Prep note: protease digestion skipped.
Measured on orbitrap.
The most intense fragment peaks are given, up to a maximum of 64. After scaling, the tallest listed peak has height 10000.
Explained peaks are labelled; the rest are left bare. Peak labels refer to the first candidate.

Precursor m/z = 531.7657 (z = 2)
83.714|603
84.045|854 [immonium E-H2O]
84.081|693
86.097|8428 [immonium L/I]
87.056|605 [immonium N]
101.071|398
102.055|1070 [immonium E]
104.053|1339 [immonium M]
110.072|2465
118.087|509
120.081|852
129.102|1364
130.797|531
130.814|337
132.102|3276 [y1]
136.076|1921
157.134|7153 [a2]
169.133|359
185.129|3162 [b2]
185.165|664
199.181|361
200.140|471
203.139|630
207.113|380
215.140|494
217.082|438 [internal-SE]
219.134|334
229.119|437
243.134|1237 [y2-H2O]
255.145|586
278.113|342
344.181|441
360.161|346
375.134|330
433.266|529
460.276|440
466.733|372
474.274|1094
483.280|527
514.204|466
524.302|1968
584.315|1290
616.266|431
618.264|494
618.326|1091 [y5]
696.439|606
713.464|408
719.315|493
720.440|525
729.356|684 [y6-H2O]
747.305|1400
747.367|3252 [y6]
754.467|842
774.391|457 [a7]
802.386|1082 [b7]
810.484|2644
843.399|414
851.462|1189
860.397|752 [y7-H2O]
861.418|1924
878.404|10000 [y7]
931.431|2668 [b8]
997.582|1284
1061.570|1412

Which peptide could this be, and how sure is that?
- ALMERNSEL	0.99

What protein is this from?
Myomegalin (PDE4DIP, Q5VU43), residues 669 to 677.

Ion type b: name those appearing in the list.
b2, b7 and b8.

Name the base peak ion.
m/z 878.404 is y7: the last 7 residues (MERNSEL), charge 1+.